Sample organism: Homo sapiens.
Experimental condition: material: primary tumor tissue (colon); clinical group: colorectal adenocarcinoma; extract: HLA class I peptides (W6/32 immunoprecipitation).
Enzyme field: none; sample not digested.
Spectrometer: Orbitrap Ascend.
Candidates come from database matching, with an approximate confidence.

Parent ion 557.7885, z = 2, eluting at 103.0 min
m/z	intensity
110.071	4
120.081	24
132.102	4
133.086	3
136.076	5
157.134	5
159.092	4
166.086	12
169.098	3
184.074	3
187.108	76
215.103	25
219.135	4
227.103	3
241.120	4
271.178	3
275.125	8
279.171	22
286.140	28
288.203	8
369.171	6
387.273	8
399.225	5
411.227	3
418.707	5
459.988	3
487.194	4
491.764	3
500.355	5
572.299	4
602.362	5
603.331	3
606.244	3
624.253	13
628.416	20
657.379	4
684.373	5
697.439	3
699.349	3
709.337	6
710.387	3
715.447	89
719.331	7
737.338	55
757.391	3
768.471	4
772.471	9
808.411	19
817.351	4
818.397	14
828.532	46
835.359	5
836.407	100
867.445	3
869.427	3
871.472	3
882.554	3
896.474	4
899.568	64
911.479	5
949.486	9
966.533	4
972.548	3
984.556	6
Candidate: HHSFDLVIF (0.99)
Chemical formula: C54H75N13O13 | Precursor error: +1.5 ppm | Matched intensity: 37% | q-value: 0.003 | Source protein: Leucine-rich repeat serine/threonine-protein kinase 2 (LRRK2, Q5S007) | Position in protein: 668-676 | Protein's organism: Homo sapiens | Order not fixed by the main ion series: S3-D5
Marked peaks:
* 110.07 = imm H
* 120.08 = imm F
* 166.09 = y1
* 275.13 = b2
* 279.17 = y2
* 369.17 = b6++
* 418.71 = b7++
* 487.19 = HSFD internal
* 606.24 = b5-H2O
* 624.25 = b5
* 719.33 = b6-H2O
* 737.34 = b6
* 808.41 = a7
* 818.40 = b7-H2O
* 836.41 = b7
* 949.49 = b8
Probable co-eluting peptide: DVALSQIVRL/2 at m/z 557.34, with y1 132.10, b2 215.10, b3 286.14, y2 288.20, y3 387.27, b4 399.23, y4 500.36, y5 628.42, y6 715.45, y7 828.53, y8 899.57